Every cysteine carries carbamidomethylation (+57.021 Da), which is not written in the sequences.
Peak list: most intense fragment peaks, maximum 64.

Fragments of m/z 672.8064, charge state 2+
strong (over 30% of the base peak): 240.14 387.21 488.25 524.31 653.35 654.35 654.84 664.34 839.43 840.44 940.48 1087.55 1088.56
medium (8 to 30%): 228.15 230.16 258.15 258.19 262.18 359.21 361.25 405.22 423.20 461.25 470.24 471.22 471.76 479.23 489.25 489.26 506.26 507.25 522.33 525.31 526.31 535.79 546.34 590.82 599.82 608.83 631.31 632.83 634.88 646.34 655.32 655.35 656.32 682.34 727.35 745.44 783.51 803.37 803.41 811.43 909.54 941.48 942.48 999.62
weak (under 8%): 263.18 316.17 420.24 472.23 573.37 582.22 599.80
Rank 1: EQFTWEYVDK (confidence 99%)
Mass error: -3.8 ppm
Matched intensity: 52%
Bonds covered: 7 of 9
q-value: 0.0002
Neutral mass: 1343.598 Da
Residues whose order the peaks leave open: E1-Q2, D9-K10
Peak annotations:
y5 653.35
y6 839.43
y8 1087.55
y7 940.48
y4 524.31
b4-H2O 488.25
y8 isotope 1088.56
b2-H2O 240.14
b3-H2O 387.21
b2 258.15
y3 361.25
y7 isotope 941.48
b3 405.22
b6-H2O 803.37
y4-NH3 507.25
y4 isotope 525.31
y2 262.18
a2 230.16
b4 506.26
y6^2+ 420.24

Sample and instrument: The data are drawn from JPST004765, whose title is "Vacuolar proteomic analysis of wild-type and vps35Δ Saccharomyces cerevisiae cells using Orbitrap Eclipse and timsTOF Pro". The sample was sourced from Saccharomyces cerevisiae. The sample: strain: BY4741; material: isolated vacuoles; genotype: wild type; time: stationary phase. Cleaved with trypsin. The fragment scans are low resolution (about ±0.5 m/z).